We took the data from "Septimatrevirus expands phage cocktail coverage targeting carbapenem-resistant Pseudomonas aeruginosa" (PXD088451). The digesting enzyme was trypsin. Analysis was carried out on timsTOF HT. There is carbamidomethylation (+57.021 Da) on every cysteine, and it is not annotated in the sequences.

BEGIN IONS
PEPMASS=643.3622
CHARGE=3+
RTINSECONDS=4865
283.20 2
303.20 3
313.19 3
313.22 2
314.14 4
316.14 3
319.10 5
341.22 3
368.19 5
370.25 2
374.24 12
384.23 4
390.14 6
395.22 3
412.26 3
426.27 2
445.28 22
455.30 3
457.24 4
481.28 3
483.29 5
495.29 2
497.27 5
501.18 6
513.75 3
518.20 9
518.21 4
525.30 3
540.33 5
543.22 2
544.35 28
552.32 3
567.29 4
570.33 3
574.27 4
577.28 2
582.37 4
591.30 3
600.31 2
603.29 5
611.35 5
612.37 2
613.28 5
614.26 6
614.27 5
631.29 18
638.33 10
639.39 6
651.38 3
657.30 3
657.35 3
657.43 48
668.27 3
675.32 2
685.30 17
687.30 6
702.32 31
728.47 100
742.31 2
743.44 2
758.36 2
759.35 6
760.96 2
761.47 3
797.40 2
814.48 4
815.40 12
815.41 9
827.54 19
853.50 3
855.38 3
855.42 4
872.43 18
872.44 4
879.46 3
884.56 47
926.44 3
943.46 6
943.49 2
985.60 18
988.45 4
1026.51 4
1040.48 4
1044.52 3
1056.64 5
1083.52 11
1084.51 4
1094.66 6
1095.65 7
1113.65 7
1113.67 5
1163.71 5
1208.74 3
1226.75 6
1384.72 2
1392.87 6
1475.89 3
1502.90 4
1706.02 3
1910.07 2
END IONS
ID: GM(ox)NAQLAIGATGVALVAAGVK (99%)
Formula: C83H146N24O26S
Mass error: +4.5 ppm
Share of listed intensity explained: 75%
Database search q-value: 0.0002
Neutral mass: 1927.065 Da
Labelled peaks:
728.47,y8
657.43,y7
884.56,y10
702.32,b7
544.35,y6
445.28,y5
827.54,y9
872.43,b9
985.60,y11
631.29,b6
685.30,b7-NH3
815.40,b8
374.24,y4
1083.52,b12-H2O
638.33,b7-CH4SO
518.20,b5
1095.65,y13-H2O
390.14,b4
501.18,b5-NH3
943.46,b10
614.26,b6-NH3
1392.87,y16-H2O
1226.75,y14
603.29,a6
613.28,b6-H2O
319.10,b3
1056.64,y12
1113.67,y13
1026.51,b11-H2O
314.14,int(NAQ)
567.29,b6-CH4SO
855.42,b9-NH3
384.23,int(AQLA)
1084.51,b12-NH3
1044.52,b11
1208.74,y14-H2O
926.44,b10-NH3
313.19,int(AQL)
303.20,y3
341.22,int(GVAL)
853.50,y19-H2O++
1706.02,y19-H2O
761.47,y17-NH3++
760.96,y17-H2O++
426.27,int(QLAI)
1384.72,b15
797.40,b8-H2O